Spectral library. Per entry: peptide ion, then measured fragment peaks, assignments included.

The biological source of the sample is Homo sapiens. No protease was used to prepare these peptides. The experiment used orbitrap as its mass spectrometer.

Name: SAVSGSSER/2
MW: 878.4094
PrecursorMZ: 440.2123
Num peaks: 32
70.066 2
72.082 62 imm V
84.045 1 imm E-H2O
87.056 2
110.072 3
129.103 1
131.082 27 a2
143.118 3 int AV-CO
158.093 1 y1-NH3
159.077 34 b2
159.113 5 int VS-CO
171.113 1 int AV
175.120 8 y1
187.108 8 int VS
209.104 2
213.124 7
258.145 8 b3
287.138 1 y2-NH3
345.176 2 b4
352.173 2 y7-H2O++
374.167 1 y3-NH3
391.197 2 y3
478.226 5 y4
535.250 34 y5
604.271 4 y6-H2O
605.258 3 y6-NH3
622.280 100 y6
632.266 2
671.351 2
703.336 2 y7-H2O
721.350 30 y7
742.383 1
Probability correct: 99%

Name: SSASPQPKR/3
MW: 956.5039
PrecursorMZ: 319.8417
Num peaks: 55
70.029 1
70.066 16 imm P
72.046 2
72.082 1
74.061 10
84.045 9 imm Q-NH3
84.082 2 imm K-NH3
88.077 2
101.072 6 imm Q
102.056 14
104.071 2
113.072 2
115.087 5
122.082 3
129.066 11
129.103 2
131.082 13 int SA-CO
134.082 1
141.066 2 int SA-H2O
147.077 24 a2
157.061 4 b2-H2O
157.097 3 int SP-CO
159.077 14 int SA
159.114 2
167.082 1 int SP-H2O
171.114 2
173.129 2
175.072 11 b2
175.120 9 y1
185.093 3 int SP
198.126 4 int PQ-CO
201.123 2
217.604 2
226.119 15 int PQ
226.156 2 int PK
228.099 4 b3-H2O
246.108 1 b3
255.661 4
259.145 6
263.166 2
302.161 2
304.683 1 y5-NH3++
361.701 2
383.224 4 y7-H2O++
400.267 48 y3
511.303 5 y4-NH3
528.326 8 y4
590.340 8
625.379 100 y5
637.360 9
694.403 5 y6-H2O
712.413 42 y6
783.448 8 y7
852.466 3 y8-H2O
870.480 3 y8
Probability correct: 99%

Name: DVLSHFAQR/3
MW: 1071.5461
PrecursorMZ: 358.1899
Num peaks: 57
84.045 1 imm Q-NH3
86.097 26 imm L/I
102.056 1
104.071 2
110.072 27 imm H
112.087 1 imm R-NH3
116.071 2
120.081 8 imm F
122.082 2
127.087 12
129.103 1
131.071 1
138.066 2
141.102 2
142.087 11
155.118 1
158.092 2 y1-NH3
169.098 6
170.082 3
173.129 5 int LS-CO
175.072 6
175.119 10 y1
177.112 1
179.093 1
187.108 100 a2
197.103 3 int SH-CO
201.124 3 int LS
207.087 2 int SH-H2O
208.072 3
215.103 8 b2
218.060 1
218.338 2
225.098 15 int SH
245.126 1
257.140 4 int HF-CO
269.156 1
276.182 1
285.136 5 int HF
286.150 1 y2-NH3
302.162 2
303.178 5 y2
320.172 4 int LSH-H2O
338.185 6 int LSH
340.135 2
340.173 6
346.667 2
372.166 3 int SHF
374.215 25 y3
378.183 1
412.213 1
420.726 3 y7-H2O++
504.259 2 y4-NH3
521.285 72 y4
658.343 83 y5
727.356 6
745.370 55 y6
858.458 27 y7
Probability correct: 99%

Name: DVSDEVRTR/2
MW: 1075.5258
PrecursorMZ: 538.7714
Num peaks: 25
110.072 2
129.103 1
175.119 4 y1
187.108 11 a2
201.124 1
209.104 2
215.103 3 b2
360.100 1
513.315 2
529.764 2 precursor-H2O++
531.341 4 y4
603.321 2
643.354 1 y5-NH3
660.363 10
758.379 2 y6-NH3
775.403 1 y6
802.398 1
845.411 7 y7-NH3
862.439 6 y7
920.434 1
943.496 1 y8-H2O
961.508 24 y8
1032.515 2
1059.513 7
1076.535 100 precursor
Probability correct: 99%